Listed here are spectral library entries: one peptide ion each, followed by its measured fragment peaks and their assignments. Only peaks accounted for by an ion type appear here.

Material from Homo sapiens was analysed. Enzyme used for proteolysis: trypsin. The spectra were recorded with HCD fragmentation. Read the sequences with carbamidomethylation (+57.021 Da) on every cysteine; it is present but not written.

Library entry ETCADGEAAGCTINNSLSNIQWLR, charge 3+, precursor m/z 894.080
133.0434 22 immonium C(cam)
175.1194 42 y1+
203.1031 6 a2+
213.0873 6 b2-H2O+
229.0935 8 NN internal
288.2034 35 y2+
347.1026 18 CAD internal
373.1180 30 b3-H2O+
391.1288 9 b3+
444.1553 17 b4-H2O+
462.1664 6 b4+
474.2831 52 y3+
559.1829 19 b5-H2O+
577.1937 7 b5+
602.3423 65 y4+
616.2047 11 b6-H2O+
715.4265 19 y5+
745.2472 16 b7-H2O+
763.2578 15 b7+
816.2850 16 b8-H2O+
829.4697 33 y6+
834.2954 15 b8+
887.3229 14 b9-H2O+
905.3335 18 b9+
916.5023 100 y7+
944.3441 5 b10-H2O+
962.3548 8 b10+
1029.5861 41 y8+
1116.6185 32 y9+
1205.4215 6 b12-H2O+
1230.6622 21 y10+
1327.6798 15 y11-NH3+
1344.7053 44 y11+
How sure: secure, 99%

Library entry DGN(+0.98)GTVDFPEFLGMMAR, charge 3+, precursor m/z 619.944
102.0555 8 immonium E
104.0534 11 immonium M
120.0811 97 immonium F
173.1286 7 TV-CO internal
175.1191 11 y1+
199.1080 9 PE-CO internal
201.1237 10 TV internal
227.1027 22 PE internal
374.1711 13 FPE internal
377.1965 10 y3+
508.2378 11 y4+
526.2566 11 y9++
527.2103 6 b6-H2O+
565.2590 100 y5+
660.2474 8 b7+
678.3431 30 y6+
789.3057 9 b8-H2O+
807.3143 11 b8+
825.4116 32 y7+
954.4561 12 y8+
1051.5051 15 y9+
How sure: secure, 99%

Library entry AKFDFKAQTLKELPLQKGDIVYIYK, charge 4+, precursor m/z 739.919
120.0808 15 immonium F
129.1023 100 y1-H2O+
130.0863 5 y1-NH3+
136.0758 17 immonium Y
147.1130 10 y1+
165.1027 2 b3-H2O++
183.1130 2 b2-NH3+
183.1492 3 LP-CO internal
200.1395 11 b2+
211.1449 2 LP internal
215.1397 3 TL internal
263.1026 4 FD internal
263.1400 2 VY internal
276.1714 3 KF internal
277.1557 2 YI internal
286.1403 2 GDI internal
292.1666 2 y2-H2O+
310.1761 18 y2+
339.2037 3 PLQ internal
347.2083 5 b3+
410.1712 2 FDF internal
423.2606 5 y3+
462.2350 2 b4+
586.3220 3 y4+
609.3044 2 b5+
685.3914 2 y5+
970.5261 11 y8+
1098.6171 5 y9+
1436.8158 3 y12+
How sure: secure, 99%

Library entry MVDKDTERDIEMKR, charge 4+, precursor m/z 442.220
175.1191 29 y1+
203.1214 68 a2+
217.6310 27 y3++
231.1164 8 b2+
244.1295 9 DK internal
303.2138 18 y2+
338.6948 15 y5++
393.2056 11 y9+++
434.2552 23 y3+
474.2476 35 y11+++
512.5878 78 y12+++
538.7811 8 y8++
545.6115 56 y13+++
563.2975 14 y4+
589.3055 41 y9++
637.8120 7 y10-H2O++
638.3086 10 y10-NH3++
646.8170 100 y10++
676.3835 7 y5+
710.8641 30 y11++
768.3777 41 y12++
How sure: secure, 99%